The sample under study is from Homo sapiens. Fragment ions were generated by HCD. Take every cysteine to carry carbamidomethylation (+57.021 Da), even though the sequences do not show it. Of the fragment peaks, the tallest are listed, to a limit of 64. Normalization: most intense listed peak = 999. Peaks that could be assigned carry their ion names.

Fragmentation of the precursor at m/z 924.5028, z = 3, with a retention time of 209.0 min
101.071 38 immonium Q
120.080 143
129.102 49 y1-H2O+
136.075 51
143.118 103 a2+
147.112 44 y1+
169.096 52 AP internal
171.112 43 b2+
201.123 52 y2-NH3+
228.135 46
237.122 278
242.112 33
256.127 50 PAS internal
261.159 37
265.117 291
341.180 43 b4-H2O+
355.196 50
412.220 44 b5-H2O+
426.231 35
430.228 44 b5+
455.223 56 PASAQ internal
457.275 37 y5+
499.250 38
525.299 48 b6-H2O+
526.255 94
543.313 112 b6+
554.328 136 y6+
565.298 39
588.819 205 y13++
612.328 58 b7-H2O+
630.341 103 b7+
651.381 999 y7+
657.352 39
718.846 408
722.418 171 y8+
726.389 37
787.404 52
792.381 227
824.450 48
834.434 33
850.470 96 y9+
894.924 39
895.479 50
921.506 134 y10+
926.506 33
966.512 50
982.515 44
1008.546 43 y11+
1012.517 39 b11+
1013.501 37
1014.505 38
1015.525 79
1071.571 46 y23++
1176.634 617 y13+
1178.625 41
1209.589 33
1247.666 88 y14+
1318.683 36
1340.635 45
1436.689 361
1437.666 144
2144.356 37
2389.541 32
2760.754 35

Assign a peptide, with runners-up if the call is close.
1. AVTSALSPEGVLSIQAAPASAQAPPPAAAK [almost certain]